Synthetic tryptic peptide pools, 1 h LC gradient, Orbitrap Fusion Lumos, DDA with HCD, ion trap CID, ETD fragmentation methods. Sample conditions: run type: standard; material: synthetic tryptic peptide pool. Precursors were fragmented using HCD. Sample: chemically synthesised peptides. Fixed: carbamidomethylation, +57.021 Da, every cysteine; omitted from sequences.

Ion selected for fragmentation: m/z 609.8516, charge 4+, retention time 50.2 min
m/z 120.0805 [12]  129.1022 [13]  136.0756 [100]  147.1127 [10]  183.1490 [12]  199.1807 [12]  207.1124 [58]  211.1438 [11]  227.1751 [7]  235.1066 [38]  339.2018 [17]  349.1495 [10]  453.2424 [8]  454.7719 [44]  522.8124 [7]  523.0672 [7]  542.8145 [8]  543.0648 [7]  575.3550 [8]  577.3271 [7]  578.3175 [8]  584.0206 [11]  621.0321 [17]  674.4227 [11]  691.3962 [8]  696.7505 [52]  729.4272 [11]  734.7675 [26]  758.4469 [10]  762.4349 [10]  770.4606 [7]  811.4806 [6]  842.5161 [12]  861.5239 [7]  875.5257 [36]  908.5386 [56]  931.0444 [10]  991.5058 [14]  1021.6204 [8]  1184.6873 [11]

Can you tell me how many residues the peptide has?
It has 21 residues.

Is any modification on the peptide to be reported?
No modifications to list.

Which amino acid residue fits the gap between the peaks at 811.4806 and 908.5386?
gap=97.0580; residue=proline (P); residue mass=97.0528

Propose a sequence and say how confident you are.
YANPLQPLKNIYLPHVMLLAK
ID confidence: confident

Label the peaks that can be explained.
* 147.11 = y1+
* 575.36 = y5+
* 674.42 = y6+
* 811.48 = y7+
* 908.54 = y8+
* 454.77 = y8++
* 1021.62 = y9+
* 1184.69 = y10+
* 770.46 = y13++
* 875.53 = y15++
* 584.02 = y15+++
* 696.75 = y18+++
* 522.81 = y18++++
* 734.77 = y19+++
* 758.45 = y20+++
* 235.11 = b2+
* 349.15 = b3+
* 129.10 = y1-H2O+
* 931.04 = y16-NH3++
* 207.11 = a2+
* 183.15 = PL-CO internal
* 199.18 = LL-CO internal
* 211.14 = PL internal
* 227.18 = LL internal
* 339.20 = PLQ internal
* 453.24 = NPLQ internal
* 578.32 = PHVML internal
* 691.40 = PHVMLL internal
* 729.43 = PLKNIY internal
* 136.08 = imm Y
* 523.07 = y18++++ isotope